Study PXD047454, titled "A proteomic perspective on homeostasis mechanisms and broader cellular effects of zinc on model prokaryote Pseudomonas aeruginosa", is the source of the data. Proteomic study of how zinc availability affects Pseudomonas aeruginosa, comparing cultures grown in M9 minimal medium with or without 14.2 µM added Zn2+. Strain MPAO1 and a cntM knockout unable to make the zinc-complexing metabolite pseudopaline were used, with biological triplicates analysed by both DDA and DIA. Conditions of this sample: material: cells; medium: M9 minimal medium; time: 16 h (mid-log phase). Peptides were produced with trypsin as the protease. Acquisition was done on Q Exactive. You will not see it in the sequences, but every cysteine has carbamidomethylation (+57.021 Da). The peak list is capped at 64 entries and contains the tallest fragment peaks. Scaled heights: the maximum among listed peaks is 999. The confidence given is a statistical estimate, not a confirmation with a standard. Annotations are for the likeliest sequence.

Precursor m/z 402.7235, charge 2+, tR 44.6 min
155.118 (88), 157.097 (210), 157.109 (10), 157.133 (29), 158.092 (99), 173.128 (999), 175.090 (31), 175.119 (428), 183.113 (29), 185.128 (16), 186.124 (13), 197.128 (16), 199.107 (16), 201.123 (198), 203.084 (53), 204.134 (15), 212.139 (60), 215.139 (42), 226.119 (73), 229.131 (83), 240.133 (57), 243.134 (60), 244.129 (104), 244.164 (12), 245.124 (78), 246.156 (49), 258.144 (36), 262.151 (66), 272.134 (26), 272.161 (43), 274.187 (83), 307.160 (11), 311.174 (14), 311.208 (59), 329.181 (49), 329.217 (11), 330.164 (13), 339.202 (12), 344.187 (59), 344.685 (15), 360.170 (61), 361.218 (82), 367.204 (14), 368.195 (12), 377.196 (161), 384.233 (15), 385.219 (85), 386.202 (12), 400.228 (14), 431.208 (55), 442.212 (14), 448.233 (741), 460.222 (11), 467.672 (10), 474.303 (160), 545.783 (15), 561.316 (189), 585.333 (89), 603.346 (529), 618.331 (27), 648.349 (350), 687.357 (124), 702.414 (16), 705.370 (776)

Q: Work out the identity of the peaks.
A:
173.128	SI-CO internal
705.370	y7
448.233	y4
175.119	y1
648.349	y6
157.097	b2
201.123	SI internal
561.316	y5
377.196	y3
687.357	y7-H2O
244.129	b3
158.092	y1-NH3
229.131	y2-NH3
226.119	b3-H2O
360.170	y3-NH3
344.187	y7-H2O++
240.133	GSI-H2O internal
431.208	y4-NH3
203.084	AM internal
329.181	GSIA internal
246.156	y2
272.161	SIA internal
258.144	GSI internal
175.090	AM-CO internal
157.133	IA-CO internal
183.113	SI-H2O internal
185.128	IA internal
339.202	b4-H2O
157.109	y1-H2O

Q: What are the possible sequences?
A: VGSIAMAR (high, 99%)

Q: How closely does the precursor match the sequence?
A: The calculated value is m/z 402.7235, and the resulting error is +0.1 ppm.

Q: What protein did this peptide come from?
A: Peptidyl-prolyl cis-trans isomerase (ppiB, Q9I2U9), residues 80 to 87.

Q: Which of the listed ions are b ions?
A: b2 and b3.

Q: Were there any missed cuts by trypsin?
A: Missed sites: 0.